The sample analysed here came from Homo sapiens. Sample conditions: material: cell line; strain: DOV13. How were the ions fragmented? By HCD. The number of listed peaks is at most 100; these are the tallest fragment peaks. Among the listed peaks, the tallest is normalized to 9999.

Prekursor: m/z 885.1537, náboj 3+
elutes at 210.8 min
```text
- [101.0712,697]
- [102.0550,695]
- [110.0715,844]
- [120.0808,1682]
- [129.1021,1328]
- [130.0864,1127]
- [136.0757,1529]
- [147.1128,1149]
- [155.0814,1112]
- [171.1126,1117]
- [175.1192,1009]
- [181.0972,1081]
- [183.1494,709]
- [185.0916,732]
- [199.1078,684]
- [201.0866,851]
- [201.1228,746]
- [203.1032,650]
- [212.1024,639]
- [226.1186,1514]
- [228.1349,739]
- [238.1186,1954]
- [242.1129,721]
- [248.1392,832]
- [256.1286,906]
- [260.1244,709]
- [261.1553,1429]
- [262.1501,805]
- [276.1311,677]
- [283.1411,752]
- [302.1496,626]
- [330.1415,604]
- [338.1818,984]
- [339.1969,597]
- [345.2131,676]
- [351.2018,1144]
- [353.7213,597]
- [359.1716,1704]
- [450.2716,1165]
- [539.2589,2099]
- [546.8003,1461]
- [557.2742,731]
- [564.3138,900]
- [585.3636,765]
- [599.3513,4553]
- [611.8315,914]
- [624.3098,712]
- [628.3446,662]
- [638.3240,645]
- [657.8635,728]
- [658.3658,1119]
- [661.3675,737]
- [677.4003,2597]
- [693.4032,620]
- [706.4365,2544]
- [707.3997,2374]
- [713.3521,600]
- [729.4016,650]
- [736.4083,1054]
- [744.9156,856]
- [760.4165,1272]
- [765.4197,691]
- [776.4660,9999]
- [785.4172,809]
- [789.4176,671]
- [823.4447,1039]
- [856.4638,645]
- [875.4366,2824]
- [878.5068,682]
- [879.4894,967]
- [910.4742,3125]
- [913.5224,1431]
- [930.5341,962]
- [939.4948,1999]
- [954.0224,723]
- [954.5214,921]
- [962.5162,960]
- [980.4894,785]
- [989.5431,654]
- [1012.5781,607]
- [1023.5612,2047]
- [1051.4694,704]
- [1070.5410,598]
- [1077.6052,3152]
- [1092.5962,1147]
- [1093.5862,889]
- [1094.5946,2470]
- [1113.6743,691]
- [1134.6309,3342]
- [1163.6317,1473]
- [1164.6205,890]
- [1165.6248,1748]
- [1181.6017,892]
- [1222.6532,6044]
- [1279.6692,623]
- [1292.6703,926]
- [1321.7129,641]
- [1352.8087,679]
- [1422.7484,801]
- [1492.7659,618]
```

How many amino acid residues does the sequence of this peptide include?
Its length is 27 residues.

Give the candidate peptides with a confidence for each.
PPGVVNIVPGFGPTVGAAISSHPQINK
Confidence: very high

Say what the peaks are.
b8 776.4660, y12 1222.6532, y5 599.3513, b12 1134.6309, b11 1077.6052, y8 910.4742, b7 677.4003, y10 1094.5946, y9 1023.5612, y19++ 939.4948, internal-GPT-H2O 238.1186, y11 1165.6248, internal-PGFG 359.1716, imm(F) 120.0808, internal-PQ 226.1186, b10-NH3 913.5224, y2 261.1553, y1-H2O 129.1021, y15++ 760.4165, b5 450.2716, y1 147.1128, b4 351.2018, y1-NH3 130.0864, internal-PT-CO 171.1126, internal-PG 155.0814, internal-PT-H2O 181.0972, y6 736.4083, y7 823.4447, prec-NH3+++ 879.4894, b10 930.5341, y12++ 611.8315, internal-GPT 256.1286, b6 564.3138, y22-H2O++ 1093.5862, imm(H) 110.0715, internal-TV 201.1228, internal-NI 228.1349, y13++ 661.3675, internal-PGFGPT 557.2742, imm(Q) 101.0712, internal-PT 199.1078, y13 1321.7129, internal-PGF 302.1496

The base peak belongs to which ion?
m/z 776.4660 = b8; the first 8 residues (PPGVVNIV), charge 1+.

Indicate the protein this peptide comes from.
Retinaldehyde dehydrogenase 3 (ALDH1A3, P47895), residues 226 to 252.

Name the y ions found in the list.
y1, y2, y5, y6, y7, y8, y9, y10, y11, y12, y13, y15 and y19.

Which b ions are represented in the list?
b4, b5, b6, b7, b8, b10, b11 and b12.